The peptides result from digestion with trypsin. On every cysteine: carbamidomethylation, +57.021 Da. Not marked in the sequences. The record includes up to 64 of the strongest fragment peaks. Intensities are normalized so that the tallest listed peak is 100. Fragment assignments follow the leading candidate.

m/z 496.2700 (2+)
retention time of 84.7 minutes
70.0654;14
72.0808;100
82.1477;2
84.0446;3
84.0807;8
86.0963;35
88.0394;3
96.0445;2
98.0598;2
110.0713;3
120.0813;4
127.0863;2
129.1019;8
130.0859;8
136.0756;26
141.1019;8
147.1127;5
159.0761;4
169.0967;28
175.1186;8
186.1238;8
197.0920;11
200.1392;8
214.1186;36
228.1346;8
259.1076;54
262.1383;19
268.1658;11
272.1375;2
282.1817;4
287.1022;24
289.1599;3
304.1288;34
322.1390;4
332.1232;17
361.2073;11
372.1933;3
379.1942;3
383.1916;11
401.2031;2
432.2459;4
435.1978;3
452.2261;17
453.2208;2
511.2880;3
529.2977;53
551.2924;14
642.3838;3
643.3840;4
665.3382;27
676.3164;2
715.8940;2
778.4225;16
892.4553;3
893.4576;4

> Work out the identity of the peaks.
72.0808: imm. V
86.0963: imm. L/I
136.0756: imm. Y
175.1186: y1
186.1238: a2
197.0920: b2-17
200.1392: int(NL-28)
214.1186: b2
228.1346: int(NL)
272.1375: y2-17
289.1599: y2
435.1978: y3-17
452.2261: y3
551.2924: y4
665.3382: y5
778.4225: y6
892.4553: y7
893.4576: y7+i

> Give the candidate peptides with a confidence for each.
VNLNVYNR
Confidence: confident
Also possible: nothing close

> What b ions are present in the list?
b2.

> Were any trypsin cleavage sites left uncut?
No, none.